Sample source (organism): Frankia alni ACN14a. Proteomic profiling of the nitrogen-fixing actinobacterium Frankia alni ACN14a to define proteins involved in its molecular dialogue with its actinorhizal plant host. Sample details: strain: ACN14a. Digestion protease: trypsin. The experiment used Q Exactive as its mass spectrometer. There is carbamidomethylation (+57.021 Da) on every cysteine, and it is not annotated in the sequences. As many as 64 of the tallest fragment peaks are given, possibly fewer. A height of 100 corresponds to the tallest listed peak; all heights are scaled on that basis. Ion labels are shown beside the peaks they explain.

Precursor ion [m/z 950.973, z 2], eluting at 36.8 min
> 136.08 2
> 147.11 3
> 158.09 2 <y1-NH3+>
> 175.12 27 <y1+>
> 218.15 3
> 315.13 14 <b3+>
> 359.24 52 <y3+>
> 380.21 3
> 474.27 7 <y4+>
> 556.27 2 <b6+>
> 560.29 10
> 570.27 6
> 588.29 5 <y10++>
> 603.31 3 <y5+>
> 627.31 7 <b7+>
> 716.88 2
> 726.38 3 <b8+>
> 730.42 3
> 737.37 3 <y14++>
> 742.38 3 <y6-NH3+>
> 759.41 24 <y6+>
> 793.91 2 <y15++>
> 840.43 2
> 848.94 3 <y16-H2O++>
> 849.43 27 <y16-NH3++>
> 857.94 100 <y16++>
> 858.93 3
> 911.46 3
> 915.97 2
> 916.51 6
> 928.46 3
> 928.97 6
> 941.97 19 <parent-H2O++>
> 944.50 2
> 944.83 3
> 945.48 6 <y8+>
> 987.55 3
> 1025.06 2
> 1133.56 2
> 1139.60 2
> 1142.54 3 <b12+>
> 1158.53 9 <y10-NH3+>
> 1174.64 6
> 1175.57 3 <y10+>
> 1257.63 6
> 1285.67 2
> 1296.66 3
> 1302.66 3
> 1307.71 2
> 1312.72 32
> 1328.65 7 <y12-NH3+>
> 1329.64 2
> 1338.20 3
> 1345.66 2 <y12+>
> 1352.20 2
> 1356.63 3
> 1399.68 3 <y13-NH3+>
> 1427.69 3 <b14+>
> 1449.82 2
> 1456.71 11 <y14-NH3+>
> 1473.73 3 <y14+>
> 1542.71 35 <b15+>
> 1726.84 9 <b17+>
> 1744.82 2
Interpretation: ADQIGAAVTEADREDLAR - near certain
Modified residues: none
Chemical formula: C77H129N25O31
Theoretical neutral mass: 1899.9286 Da
Intensity explained: 74%
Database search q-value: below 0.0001
Protein: Aminoglycoside phosphotransferase domain-containing protein (FRAAL0871, Q0RSC5)
Position in protein: 342-359
Measured neutral mass: 1899.931 Da
Stretches of unproven order: A1-D2, G5-A6, T9-E10, A11-D12, L16-A17